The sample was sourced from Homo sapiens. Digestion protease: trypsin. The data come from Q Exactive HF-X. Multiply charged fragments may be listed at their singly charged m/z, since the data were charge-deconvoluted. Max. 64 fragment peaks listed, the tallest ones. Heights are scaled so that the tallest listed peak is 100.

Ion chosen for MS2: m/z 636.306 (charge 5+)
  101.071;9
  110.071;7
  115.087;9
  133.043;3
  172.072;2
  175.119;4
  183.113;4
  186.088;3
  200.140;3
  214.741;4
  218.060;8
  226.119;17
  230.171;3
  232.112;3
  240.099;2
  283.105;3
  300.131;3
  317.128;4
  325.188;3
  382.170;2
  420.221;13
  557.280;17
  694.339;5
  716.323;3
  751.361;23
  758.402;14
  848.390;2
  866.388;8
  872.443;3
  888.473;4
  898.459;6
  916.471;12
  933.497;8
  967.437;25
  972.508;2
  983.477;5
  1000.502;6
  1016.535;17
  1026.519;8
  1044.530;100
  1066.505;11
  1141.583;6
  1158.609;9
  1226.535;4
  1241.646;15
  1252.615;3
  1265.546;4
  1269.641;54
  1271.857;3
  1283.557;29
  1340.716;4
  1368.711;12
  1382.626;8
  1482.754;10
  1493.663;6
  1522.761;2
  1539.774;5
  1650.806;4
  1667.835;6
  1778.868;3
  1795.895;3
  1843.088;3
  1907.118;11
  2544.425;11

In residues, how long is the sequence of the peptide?
The peptide is 27 residues long.

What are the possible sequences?
[TMT6plex]-RQEDGTQPQVNGQQVGC[Carbamidomethyl]VTDGHHASSR - 0.99

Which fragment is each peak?
101.071: imm Q
110.071: imm H
133.043: imm C(cam)
172.072: int NG
175.119: y1+
186.088: int GQ
218.060: int GC[Carbamidomethyl]
226.119: int QP
230.171: tag ion
300.131: int NGQ
317.128: int VGC[Carbamidomethyl]
325.188: int PQV
420.221: y4+
557.280: y5+
694.339: y6+
751.361: y7+
758.402: b4+
848.390: y16++
866.388: y8+
888.473: a6+
916.471: b6+
967.437: y9+
1016.535: a7+
1026.519: b7-H2O+
1044.530: b7+
1066.505: y10+
1141.583: b8+
1226.535: y11+
1241.646: a9+
1252.615: b9-NH3+
1265.546: y12-H2O+
1269.641: b9+
1283.557: y12+
1340.716: a10+
1368.711: b10+
1382.626: y13+
1482.754: b11+
1493.663: y14-NH3+
1522.761: b12-NH3+
1539.774: b12+
1650.806: b13-NH3+
1667.835: b13+
1778.868: b14-NH3+
1795.895: b14+

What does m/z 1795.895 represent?
The ion observed at m/z 1795.895 is b14+. It represents the first 14 residues (RQEDGTQPQVNGQQ), charge 1+.

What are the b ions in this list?
b4, b6, b7, b8, b9, b10, b11, b12, b13 and b14.

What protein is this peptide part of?
Ubiquitin carboxyl-terminal hydrolase 36 (USP36, Q9P275), residues 887 to 913.

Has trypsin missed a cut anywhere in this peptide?
missed=1; after R1.